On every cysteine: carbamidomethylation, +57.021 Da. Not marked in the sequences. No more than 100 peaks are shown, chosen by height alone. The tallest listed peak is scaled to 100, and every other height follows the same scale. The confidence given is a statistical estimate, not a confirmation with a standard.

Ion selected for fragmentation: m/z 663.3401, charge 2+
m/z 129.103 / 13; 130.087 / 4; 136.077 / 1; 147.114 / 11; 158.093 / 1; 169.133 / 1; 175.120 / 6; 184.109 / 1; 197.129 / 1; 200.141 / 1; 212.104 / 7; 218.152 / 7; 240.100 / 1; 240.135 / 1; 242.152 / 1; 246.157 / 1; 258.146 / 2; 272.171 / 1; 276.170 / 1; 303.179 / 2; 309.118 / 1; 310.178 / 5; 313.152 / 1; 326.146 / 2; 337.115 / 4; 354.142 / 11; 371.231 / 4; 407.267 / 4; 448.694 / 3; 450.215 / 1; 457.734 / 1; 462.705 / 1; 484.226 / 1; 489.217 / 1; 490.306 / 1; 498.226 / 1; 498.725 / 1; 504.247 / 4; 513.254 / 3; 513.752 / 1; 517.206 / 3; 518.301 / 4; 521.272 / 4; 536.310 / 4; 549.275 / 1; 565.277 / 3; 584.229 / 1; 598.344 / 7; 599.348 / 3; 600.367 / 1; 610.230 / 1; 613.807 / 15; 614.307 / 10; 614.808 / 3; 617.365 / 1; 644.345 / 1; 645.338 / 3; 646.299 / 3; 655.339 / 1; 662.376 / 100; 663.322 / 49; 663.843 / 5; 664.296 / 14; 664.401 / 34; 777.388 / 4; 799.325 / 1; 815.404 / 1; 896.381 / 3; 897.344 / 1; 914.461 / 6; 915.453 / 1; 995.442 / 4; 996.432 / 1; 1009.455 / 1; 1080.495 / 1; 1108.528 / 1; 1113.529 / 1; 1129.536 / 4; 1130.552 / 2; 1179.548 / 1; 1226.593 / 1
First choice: VPSQHCSQALAK, probability 99%
Modifications: only the fixed ones | Chemical formula: C55H92N18O18S | Calculated monoisotopic mass: 1324.6558 Da | Precursor error: +7.4 ppm | Share of listed intensity explained: 25% | Backbone bonds with an ion: 9 of 11 | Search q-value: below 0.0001 | Neutral mass: 1324.666 Da
Annotated peaks:
* 129.103 = y1-H2O
* 130.087 = y1-NH3
* 147.114 = y1
* 169.133 = a2
* 197.129 = b2
* 200.141 = y2-H2O
* 218.152 = y2
* 313.152 = internal PSQ
* 450.215 = internal PSQH
* 457.734 = y8^2+
* 462.705 = b8^2+
* 489.217 = b9-H2O^2+
* 498.226 = b9^2+
* 498.725 = b9^2+ 13C
* 513.254 = y9-NH3^2+
* 513.752 = y9-NH3^2+ 13C
* 549.275 = b5
* 565.277 = y10^2+
* 613.807 = y11^2+
* 614.307 = y11^2+ 13C
* 614.808 = y11^2+ 13C2
* 617.365 = y6
* 777.388 = y7
* 914.461 = y8
* 995.442 = b9
* 1108.528 = b10
* 1129.536 = y10
* 1179.548 = b11
* 1226.593 = y11

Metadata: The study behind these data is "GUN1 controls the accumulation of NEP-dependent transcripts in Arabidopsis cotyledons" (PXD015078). The sample analysed here came from Arabidopsis thaliana. Experimental condition: strain: Col-0; genotype: wild type; material: seedlings (cotyledons); treatment: lincomycin; time: 6 days after sowing; extract: soluble protein fraction. The digesting enzyme was trypsin. For these measurements the instrument was Q Exactive.